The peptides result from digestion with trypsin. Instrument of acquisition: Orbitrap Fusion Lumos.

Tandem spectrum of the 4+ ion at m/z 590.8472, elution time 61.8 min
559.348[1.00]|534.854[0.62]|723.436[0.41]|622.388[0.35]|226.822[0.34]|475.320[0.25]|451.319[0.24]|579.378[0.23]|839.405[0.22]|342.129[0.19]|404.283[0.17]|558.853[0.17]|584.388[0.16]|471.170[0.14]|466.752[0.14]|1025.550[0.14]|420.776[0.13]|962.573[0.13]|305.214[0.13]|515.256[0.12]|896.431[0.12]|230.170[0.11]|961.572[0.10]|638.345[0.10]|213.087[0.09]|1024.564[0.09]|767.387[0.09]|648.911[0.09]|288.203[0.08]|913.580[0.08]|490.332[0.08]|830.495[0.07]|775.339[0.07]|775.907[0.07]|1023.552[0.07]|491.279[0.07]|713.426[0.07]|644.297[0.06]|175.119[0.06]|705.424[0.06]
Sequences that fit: {"[TMTpro]-VAFTPDEEVGK[TMTpro]GAK[TMTpro]": "very high"}
Modified residues: a TMTpro tag on the N-terminus, a TMTpro tag on K11 and a TMTpro tag on K14 | Chemical formula: C88[13C]21H177N19[15N]6O31 | Monoisotopic mass: 2359.3569 Da | Precursor error: +1.2 ppm | Bond coverage: 10 of 13 | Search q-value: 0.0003
Marked peaks:
559.348[1.00] [unassigned]|534.854[0.62] [y5++]|723.436[0.41] [b4]|622.388[0.35] [b3]|226.822[0.34] [unassigned]|475.320[0.25] [b2]|451.319[0.24] [y1]|579.378[0.23] [y3]|839.405[0.22] [unassigned]|342.129[0.19] [PDE internal]|404.283[0.17] [b1]|558.853[0.17] [unassigned]|584.388[0.16] [y6++]|471.170[0.14] [PDEE internal]|466.752[0.14] [unassigned]|1025.550[0.14] [unassigned]|420.776[0.13] [unassigned]|962.573[0.13] [unassigned]|305.214[0.13] [cleaved tag]|515.256[0.12] [unassigned]|896.431[0.12] [unassigned]|230.170[0.11] [unassigned]|961.572[0.10] [unassigned]|638.345[0.10] [unassigned]|213.087[0.09] [unassigned]|1024.564[0.09] [unassigned]|767.387[0.09] [unassigned]|648.911[0.09] [y7++]|288.203[0.08] [unassigned]|913.580[0.08] [unassigned]|490.332[0.08] [unassigned]|830.495[0.07] [unassigned]|775.339[0.07] [unassigned]|775.907[0.07] [unassigned]|1023.552[0.07] [unassigned]|491.279[0.07] [unassigned]|713.426[0.07] [y8++]|644.297[0.06] [unassigned]|175.119[0.06] [unassigned]|705.424[0.06] [b4-H2O]
Probably co-isolated: [TMTpro]-EGFEEVMEPENR [z=3] - 175.119: y1; 491.279: b2; 515.256: y4; 638.345: b3; 644.297: y5; 767.387: b4; 775.339: y6; 896.431: b5